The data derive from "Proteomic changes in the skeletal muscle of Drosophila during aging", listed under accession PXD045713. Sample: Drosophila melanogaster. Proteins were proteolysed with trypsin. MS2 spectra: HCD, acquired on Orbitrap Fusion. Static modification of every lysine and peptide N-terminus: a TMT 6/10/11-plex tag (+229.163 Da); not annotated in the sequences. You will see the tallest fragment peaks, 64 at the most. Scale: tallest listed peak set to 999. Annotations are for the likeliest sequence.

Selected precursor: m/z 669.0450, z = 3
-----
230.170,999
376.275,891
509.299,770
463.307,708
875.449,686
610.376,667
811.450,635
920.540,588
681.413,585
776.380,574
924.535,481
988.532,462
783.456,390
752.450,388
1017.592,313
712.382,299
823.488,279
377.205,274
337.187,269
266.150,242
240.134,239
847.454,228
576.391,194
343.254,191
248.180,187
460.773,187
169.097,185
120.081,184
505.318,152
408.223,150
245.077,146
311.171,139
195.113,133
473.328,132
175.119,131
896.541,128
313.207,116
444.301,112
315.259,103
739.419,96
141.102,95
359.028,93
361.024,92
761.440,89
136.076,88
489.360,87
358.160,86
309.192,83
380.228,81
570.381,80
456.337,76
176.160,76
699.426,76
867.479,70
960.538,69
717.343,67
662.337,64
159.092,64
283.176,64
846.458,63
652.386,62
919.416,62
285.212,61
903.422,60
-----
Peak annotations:
376.275: y1
463.307: y2
610.376: y3
681.413: y4
752.450: y5
823.488: y6
920.540: y7
460.773: y7++
1017.592: y8
509.299: y8++
377.205: b1
662.337: b4
776.380: b6
875.449: b7
988.532: b8
712.382: b6-CH4SO
811.450: b7-CH4SO
924.535: b8-CH4SO
847.454: a7
960.538: a8
141.102: int(PA-CO)
169.097: int(PA)
195.113: int(PP)
240.134: int(PAA)
266.150: int(PPA)
311.171: int(PAAA)
337.187: int(PPAA)
408.223: int(PPAAA)
120.081: F immonium
230.170: cleaved tag
Suggested sequence: M[Oxidation]PSTGGVLPPAAAFSK - 99%
Calculated monoisotopic mass: 2004.1120 Da; Error: +0.6 ppm; Share of listed intensity explained: 76%; Organism: Drosophila melanogaster; Neutral mass: 2004.113 Da; Residues whose order the peaks leave open: P2-T4